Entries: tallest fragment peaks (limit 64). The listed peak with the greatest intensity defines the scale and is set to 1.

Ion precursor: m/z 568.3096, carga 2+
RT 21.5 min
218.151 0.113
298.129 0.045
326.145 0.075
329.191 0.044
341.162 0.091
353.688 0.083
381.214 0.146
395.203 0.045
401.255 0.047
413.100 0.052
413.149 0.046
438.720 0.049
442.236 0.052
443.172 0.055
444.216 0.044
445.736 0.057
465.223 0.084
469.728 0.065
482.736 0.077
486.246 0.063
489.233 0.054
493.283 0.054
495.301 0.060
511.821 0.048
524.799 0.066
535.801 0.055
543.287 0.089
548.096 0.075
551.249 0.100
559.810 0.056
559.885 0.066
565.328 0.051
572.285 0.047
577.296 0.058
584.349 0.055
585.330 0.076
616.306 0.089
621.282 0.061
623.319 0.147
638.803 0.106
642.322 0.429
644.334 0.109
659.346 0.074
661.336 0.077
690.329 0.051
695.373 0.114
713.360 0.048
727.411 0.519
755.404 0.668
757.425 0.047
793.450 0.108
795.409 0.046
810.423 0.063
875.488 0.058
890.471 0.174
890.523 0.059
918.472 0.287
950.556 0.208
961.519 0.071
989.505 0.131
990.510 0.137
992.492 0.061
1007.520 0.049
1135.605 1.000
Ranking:
* ADRVEALYAK	very high, 99%
PTMs: none; Monoisotopic mass: 1134.6033 Da; Explained intensity: 41%; Backbone bonds with an ion: 7 of 9; Protein match: Feruloyl-CoA synthetase (CCNA_03446, A0A0H3CBL8); Protein's organism: Caulobacter vibrioides; Stretches of unproven order: A1-R3
Matched peaks: {"b7": 755.40, "a7": 727.41, "b6": 642.32, "b8": 918.47, "a8": 890.47, "y3": 381.21, "b9+i": 990.51, "b9": 989.51, "y2": 218.15, "y7": 793.45, "b3-NH3": 326.15, "a9": 961.52, "b9-H2O²⁺": 486.25, "b4": 442.24, "y5": 565.33}

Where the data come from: Sample source (organism): Caulobacter vibrioides NA1000. Sample conditions: strain: NA1000; material: whole cells. Proteins were proteolysed with trypsin. Which instrument? timsTOF Pro.